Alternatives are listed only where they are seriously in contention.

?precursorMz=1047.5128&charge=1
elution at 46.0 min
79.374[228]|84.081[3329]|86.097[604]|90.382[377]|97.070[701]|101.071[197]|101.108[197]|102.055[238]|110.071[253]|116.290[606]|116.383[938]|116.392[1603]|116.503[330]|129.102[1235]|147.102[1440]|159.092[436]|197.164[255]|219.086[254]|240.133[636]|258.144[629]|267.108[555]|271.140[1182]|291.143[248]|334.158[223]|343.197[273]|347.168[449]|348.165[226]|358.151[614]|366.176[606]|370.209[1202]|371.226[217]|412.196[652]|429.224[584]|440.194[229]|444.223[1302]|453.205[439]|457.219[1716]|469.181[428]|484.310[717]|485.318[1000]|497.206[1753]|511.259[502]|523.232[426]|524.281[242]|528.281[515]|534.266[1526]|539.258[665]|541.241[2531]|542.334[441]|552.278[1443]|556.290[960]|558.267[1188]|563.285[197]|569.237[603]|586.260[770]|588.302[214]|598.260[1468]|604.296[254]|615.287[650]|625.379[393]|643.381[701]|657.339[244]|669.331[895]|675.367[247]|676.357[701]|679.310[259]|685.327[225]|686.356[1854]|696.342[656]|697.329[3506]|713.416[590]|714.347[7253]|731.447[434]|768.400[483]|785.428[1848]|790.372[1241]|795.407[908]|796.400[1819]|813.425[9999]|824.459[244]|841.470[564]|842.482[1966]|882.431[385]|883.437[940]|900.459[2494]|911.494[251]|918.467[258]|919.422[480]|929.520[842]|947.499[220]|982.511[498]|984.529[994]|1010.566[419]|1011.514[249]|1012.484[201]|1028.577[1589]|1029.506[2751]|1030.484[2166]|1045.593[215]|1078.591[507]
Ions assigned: {"imm K-17": 84.081, "a1": 101.108, "imm E": 102.055, "imm W": 159.092, "b2": 258.144, "int(NGV)": 271.140, "y3": 334.158, "int(GVVS)": 343.197, "int(WNG)": 358.151, "int(NGVV)": 370.209, "b3": 444.223, "int(WNGV)": 457.219, "b4-17": 541.241, "b4": 558.267, "b5-17": 598.260, "y6": 604.296, "b5": 615.287, "b6-18": 696.342, "b6-17": 697.329, "a7": 785.428, "y7": 790.372, "b7-18": 795.407, "b7-17": 796.400, "b7": 813.425, "b8-17": 883.437, "b8": 900.459, "y8": 919.422, "precursor-18": 1029.506, "precursor-17": 1030.484}
Peptide: KEWNGVVSE
Match confidence: 0.99
Mods: none
Chemical formula: C46H70N12O16
Explained intensity: 48%
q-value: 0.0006

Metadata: This one is from Homo sapiens. No digest: the peptides were measured without adding a protease. Instrument: Q Exactive; fragmentation: HCD.